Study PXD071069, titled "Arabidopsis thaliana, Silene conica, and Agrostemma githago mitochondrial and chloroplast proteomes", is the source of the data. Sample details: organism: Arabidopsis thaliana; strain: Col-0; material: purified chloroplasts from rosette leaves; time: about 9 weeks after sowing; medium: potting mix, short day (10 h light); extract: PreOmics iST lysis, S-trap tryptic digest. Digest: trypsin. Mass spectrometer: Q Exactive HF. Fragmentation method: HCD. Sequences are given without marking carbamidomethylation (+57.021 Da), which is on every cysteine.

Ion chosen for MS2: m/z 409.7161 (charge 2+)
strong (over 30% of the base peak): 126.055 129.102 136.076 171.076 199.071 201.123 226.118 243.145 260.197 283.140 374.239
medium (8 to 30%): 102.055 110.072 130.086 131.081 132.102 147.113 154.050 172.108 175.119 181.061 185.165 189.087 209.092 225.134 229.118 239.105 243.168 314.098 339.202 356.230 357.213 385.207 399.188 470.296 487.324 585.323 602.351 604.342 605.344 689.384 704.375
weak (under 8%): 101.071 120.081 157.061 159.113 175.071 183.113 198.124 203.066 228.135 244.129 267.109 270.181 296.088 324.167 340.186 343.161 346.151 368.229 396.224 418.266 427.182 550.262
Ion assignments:
y1 132.102
y2 260.197
y3 374.239
y4 487.324
y5 602.351
y6 689.384
y2-NH3 243.168
y3-H2O 356.230
y3-NH3 357.213
y4-NH3 470.296
y5-NH3 585.323
b2-H2O 199.071
b3-H2O 314.098
b4-H2O 427.182
a1 102.055
a2 189.087
int. DLN 343.161
What it could be:
1. ESDLNKL [confident]
Modified residues: none | Elemental formula: C34H59N9O14 | Calculated mass: 817.4181 Da | Precursor error: -0.6 ppm | Explained intensity: 30% | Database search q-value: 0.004 | Neutral mass: 817.418 Da | Order taken from the database: none